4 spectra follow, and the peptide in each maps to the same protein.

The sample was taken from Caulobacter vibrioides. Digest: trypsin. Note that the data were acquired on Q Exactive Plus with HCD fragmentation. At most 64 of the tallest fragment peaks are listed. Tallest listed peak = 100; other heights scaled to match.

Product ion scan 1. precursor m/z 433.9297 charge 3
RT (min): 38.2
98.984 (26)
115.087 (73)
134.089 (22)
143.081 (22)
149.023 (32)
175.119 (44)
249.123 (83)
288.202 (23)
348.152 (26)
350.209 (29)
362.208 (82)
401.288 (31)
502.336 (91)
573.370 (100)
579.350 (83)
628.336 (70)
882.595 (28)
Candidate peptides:
1. AALRESVATLLR	0.99
Ions assigned: 115.087 (a2), 143.081 (b2), 175.119 (y1), 288.202 (y2), 401.288 (y3), 502.336 (y4), 573.370 (y5), 579.350 (y10^2), 628.336 (b6)

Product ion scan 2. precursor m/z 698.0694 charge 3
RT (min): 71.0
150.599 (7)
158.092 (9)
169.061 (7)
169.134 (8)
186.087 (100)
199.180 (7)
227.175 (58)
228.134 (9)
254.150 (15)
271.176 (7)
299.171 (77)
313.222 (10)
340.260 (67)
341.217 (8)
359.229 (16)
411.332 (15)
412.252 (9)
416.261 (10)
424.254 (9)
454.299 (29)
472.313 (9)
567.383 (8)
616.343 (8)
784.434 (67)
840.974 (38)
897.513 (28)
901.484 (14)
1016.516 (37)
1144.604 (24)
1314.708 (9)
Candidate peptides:
1. ANILIGPVGLKDWVAEIGAR	0.99
Ions assigned: 158.092 (a2), 169.061 (b2-NH3), 186.087 (b2), 199.180 (internal-IL-CO), 227.175 (internal-IL), 228.134 (internal-NI), 254.150 (internal-GPV), 271.176 (a3), 299.171 (b3), 340.260 (internal-ILI), 341.217 (internal-NIL), 412.252 (b4), 416.261 (y4), 454.299 (internal-NILI), 616.343 (y6), 784.434 (y15^2), 840.974 (y16^2), 897.513 (y17^2), 901.484 (y8), 1016.516 (y9), 1144.604 (y10), 1314.708 (y12)

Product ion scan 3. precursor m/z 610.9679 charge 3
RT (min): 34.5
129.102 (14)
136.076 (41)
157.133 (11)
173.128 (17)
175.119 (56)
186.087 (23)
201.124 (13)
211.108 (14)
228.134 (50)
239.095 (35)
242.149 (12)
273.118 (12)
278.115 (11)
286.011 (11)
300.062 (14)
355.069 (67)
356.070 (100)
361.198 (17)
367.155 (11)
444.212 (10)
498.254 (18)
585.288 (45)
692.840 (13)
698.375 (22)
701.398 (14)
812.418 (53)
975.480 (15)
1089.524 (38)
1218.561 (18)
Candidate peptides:
1. VQGQSLENYNLSHWR	0.99
Ions assigned: 136.076 (immonium Y), 173.128 (internal-SL-CO), 175.119 (y1), 186.087 (internal-QG), 201.124 (internal-SL), 211.108 (b2-NH3), 228.134 (b2), 273.118 (internal-GQS), 278.115 (internal-NY), 361.198 (y2), 444.212 (internal-SLEN), 498.254 (y3), 585.288 (y4), 698.375 (y5), 812.418 (y6), 975.480 (y7), 1089.524 (y8), 1218.561 (y9)

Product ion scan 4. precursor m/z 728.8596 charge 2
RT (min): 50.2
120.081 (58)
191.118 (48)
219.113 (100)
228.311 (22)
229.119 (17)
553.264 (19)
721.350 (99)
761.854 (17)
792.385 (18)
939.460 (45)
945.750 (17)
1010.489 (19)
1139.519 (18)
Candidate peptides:
1. AFVEAFAPAGFSDK	0.99
Ions assigned: 120.081 (immonium F), 191.118 (a2), 219.113 (b2), 229.119 (internal-VE), 553.264 (y5), 721.350 (y7), 792.385 (y8), 939.460 (y9), 1010.489 (y10), 1139.519 (y11)

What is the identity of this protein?
Putative acyl-CoA synthetase CCNA_01223 (CCNA_01223, A0A0H3C605).

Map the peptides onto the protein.
ANILIGPVGLKDWVAEIGAR (130-149), VQGQSLENYNLSHWR (287-301), AFVEAFAPAGFSDK (317-330), AALRESVATLLR (520-531).

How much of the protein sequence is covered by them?
61 of its 572 residues (11%).